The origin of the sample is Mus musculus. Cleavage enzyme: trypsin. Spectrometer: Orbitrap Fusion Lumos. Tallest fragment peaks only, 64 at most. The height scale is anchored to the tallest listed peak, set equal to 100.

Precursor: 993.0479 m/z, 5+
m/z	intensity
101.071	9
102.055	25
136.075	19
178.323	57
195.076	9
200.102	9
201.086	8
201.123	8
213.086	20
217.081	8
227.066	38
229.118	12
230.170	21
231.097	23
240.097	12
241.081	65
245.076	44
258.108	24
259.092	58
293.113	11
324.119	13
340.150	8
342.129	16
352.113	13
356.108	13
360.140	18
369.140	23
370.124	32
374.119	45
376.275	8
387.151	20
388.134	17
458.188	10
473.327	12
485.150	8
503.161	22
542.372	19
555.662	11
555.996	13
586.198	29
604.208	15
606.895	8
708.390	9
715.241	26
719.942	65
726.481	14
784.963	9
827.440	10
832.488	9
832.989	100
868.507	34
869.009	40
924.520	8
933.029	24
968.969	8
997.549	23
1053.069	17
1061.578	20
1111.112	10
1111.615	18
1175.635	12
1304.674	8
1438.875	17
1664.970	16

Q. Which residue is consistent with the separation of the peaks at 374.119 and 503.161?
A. Taking the difference yields 129.042, in agreement with glutamate (E), residue mass 129.043.

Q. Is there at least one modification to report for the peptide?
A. Modified: yes (acetylation on the N-terminus, a TMT 6/10/11-plex tag on K33 and a TMT 6/10/11-plex tag on K37).

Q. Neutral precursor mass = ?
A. Subtract 1.00728 from the m/z and multiply the result by 5: 4960.203 Da.

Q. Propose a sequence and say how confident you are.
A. {"(ac)-SDEETEQVEEQYEEEEEAQEEEVQEEAPEPEEK(tmt)PRPK(tmt)": 0.99}

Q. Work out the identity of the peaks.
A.
y10(2+): 832.989
y8(2+): 719.942
EE-18 internal: 241.081
EE internal: 259.092
b3: 374.119
b2: 245.076
y11(2+) 13C: 869.009
b2-18: 227.066
y11(2+): 868.507
EEE-18 internal: 370.124
b5-18: 586.198
b6-18: 715.241
a1: 102.055
y12(2+): 933.029
EQ internal: 258.108
EEQ-18 internal: 369.140
y13(2+): 997.549
ET internal: 231.097
b4: 503.161
intact tag: 230.170
y14(2+): 1061.578
EEQ internal: 387.151
ET-18 internal: 213.086
Y immonium: 136.075
y5(2+): 542.372
EET internal: 360.140
y15(2+) 13C: 1111.615
EEE internal: 388.134
y14-17(2+): 1053.069
y8: 1438.875
EET-18 internal: 342.129
y10: 1664.970
b5: 604.208
y4: 726.481
b3-18: 356.108
y10(3+) 13C: 555.996
y16(2+): 1175.635
VE internal: 229.118
EQ-18 internal: 240.097
y2: 473.327
YE internal: 293.113
y10(3+): 555.662
EEAQ internal: 458.188
y15(2+): 1111.112
Q immonium: 101.071
AQ internal: 200.102
a2: 217.081
y1: 376.275
b4-18: 485.150
y12-17(2+): 924.520
y6(2+): 606.895
EA internal: 201.086
VE-28 internal: 201.123
y18(2+): 1304.674